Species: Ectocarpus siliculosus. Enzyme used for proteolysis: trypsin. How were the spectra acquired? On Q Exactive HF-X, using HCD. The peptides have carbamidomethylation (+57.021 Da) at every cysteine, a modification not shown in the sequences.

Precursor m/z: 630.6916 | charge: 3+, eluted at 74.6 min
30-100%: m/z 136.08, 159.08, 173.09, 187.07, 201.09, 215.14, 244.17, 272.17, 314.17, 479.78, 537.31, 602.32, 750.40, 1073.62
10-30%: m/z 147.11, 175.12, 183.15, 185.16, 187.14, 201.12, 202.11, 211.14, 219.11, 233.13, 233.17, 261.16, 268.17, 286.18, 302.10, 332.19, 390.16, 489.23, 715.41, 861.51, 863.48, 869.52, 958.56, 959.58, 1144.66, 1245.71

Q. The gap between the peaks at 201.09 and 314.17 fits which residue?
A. For a gap of 113.08, the match is leucine or isoleucine (L/I), with residue mass 113.08.

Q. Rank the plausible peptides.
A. AELFALTAPLITTSEGKK, 0.99

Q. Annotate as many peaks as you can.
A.
* 147.11 = y1
* 159.08 = internal EG-28
* 173.09 = a2
* 183.15 = internal PL-28
* 187.07 = internal EG
* 187.14 = internal LT-28
* 201.09 = b2
* 211.14 = internal PL
* 215.14 = internal LT
* 219.11 = internal FA
* 233.17 = internal LF-28
* 261.16 = internal LF
* 286.18 = a3
* 314.17 = b3
* 332.19 = internal LFA
* 479.78 = y9-18^2
* 537.31 = y10^2
* 750.40 = y7
* 863.48 = y8
* 958.56 = y9-18
* 1073.62 = y10
* 1144.66 = y11
* 1245.71 = y12

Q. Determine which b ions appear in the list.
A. b2 and b3.

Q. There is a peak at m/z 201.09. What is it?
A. m/z 201.09 represents b2, namely the first 2 residues (AE), charge 1+.

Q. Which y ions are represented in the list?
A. y1, y7, y8, y10, y11 and y12.

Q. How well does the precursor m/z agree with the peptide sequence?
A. Referenced to the computed m/z of 630.6909, the error is +1.1 ppm.